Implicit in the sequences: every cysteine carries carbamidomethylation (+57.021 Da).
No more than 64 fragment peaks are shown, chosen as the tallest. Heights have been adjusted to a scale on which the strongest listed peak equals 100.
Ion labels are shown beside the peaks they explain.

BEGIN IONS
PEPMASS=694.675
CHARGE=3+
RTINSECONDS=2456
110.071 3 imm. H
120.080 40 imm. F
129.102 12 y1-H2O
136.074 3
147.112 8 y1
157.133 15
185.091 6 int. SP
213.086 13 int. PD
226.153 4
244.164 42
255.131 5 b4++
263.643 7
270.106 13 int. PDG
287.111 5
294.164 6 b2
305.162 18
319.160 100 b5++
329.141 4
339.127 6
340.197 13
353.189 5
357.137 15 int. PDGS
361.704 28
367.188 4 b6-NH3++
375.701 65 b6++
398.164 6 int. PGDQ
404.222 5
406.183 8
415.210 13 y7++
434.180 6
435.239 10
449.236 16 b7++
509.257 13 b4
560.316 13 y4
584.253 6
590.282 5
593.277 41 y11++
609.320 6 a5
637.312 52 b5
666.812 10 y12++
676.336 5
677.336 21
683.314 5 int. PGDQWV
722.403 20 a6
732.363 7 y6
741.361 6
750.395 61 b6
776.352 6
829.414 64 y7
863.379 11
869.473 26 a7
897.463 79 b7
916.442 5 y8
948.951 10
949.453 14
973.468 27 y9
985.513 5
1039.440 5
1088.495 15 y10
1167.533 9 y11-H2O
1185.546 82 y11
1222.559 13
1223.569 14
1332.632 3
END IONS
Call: RHSQQLFPDGSPGDQWVK
Probability: 99%
Modified residues: none
Chemical formula: C92H136N28O28
Theoretical neutral mass: 2081.0079 Da
Measured neutral mass: 2081.003 Da
Order not shown by the fragments: R1-H2, S3-Q4, G13-D14, Q15-V17

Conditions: Source species: Homo sapiens. Fragmentation was carried out by HCD.